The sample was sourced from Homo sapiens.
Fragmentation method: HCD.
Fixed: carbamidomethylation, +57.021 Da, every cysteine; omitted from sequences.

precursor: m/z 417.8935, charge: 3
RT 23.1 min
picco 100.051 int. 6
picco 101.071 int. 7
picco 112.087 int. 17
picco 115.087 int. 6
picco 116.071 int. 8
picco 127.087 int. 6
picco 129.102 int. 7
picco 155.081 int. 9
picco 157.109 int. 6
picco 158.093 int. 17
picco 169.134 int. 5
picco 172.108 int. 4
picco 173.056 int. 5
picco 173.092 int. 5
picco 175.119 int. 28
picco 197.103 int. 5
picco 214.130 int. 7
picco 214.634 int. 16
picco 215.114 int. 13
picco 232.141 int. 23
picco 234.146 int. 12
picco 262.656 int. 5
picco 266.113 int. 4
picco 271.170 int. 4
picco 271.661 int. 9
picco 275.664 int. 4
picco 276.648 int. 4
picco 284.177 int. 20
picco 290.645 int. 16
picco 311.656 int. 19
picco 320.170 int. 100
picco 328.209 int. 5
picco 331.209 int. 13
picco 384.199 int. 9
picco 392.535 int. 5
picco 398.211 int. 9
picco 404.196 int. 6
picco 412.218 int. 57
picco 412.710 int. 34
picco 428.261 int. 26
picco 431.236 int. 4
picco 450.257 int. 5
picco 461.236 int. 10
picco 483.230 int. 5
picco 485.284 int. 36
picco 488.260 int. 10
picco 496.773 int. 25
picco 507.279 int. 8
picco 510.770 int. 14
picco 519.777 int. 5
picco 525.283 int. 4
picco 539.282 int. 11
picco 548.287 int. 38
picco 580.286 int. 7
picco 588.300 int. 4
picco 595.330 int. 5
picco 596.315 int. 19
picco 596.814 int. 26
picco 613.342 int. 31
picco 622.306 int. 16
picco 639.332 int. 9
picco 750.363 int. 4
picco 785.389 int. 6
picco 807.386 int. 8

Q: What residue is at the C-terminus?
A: Residue: arginine (R).

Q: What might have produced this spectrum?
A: RGPRGDQGPVGR - near certain, 99%

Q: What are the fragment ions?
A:
- 101.071: imm(Q)
- 112.087: imm(R-NH3)
- 127.087: int(GP-CO)
- 155.081: int(GP)
- 157.109: y1-H2O
- 158.093: y1-NH3
- 173.056: int(GD)
- 175.119: y1
- 197.103: b2-NH3
- 214.130: b2
- 214.634: y4^2
- 215.114: y2-NH3
- 232.141: y2
- 234.146: b4^2
- 262.656: b5^2
- 311.656: b6-NH3^2
- 320.170: b6^2
- 331.209: y3
- 384.199: b7^2
- 404.196: b8-NH3^2
- 412.218: p-NH3^3
- 412.710: b8^2
- 428.261: y4
- 450.257: b4-NH3
- 461.236: b9^2
- 485.284: y5
- 507.279: b5-NH3
- 510.770: b10^2
- 519.777: y10^2
- 539.282: b11^2
- 548.287: y11^2
- 596.315: y6-NH3
- 613.342: y6
- 622.306: b6-NH3
- 639.332: b6
- 750.363: b7-NH3
- 785.389: y8
- 807.386: b8-NH3

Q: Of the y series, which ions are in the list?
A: y1, y2, y3, y4, y5, y6, y8, y10 and y11.

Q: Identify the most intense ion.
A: You are looking at b6^2 at m/z 320.170, which corresponds to the first 6 residues (RGPRGD), charge 2+.